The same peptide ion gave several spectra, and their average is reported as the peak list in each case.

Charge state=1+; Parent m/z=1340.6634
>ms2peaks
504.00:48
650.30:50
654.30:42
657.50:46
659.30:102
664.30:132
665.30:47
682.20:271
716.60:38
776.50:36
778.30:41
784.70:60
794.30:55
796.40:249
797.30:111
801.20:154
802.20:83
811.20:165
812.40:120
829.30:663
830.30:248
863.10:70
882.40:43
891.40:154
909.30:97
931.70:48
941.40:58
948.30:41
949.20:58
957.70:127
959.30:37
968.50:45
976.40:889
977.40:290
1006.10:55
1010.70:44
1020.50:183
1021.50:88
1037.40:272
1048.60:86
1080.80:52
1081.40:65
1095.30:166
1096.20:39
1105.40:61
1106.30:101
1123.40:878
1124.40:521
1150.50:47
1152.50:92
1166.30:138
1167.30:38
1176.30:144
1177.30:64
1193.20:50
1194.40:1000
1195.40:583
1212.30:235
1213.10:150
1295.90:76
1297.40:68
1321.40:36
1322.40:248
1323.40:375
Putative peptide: TSDQIHFFFAK (very high, 99%)
Monoisotopic mass: 1339.6561 Da
Matched intensity: 64%
From protein: Antithrombin-III (SERPINC1, P01008)
Location: 147-157
Order not fixed by the main ion series: T1-S2
Identified fragments:
659.30	y5
796.40	y6
909.30	y7
1037.40	y8
1152.50	y9
682.20	b6
829.30	b7
976.40	b8
1123.40	b9
1194.40	b10
664.30	b6-H2O
811.20	b7-H2O
1105.40	b9-H2O
801.20	a7
665.30	b6-H2O isotope
797.30	y6 isotope
830.30	b7 isotope
977.40	b8 isotope
1124.40	b9 isotope
1195.40	b10 isotope

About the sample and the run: The sample was sourced from Homo sapiens. Method used for fragmentation: CID. Expect fragment mass errors of up to 0.5 m/z.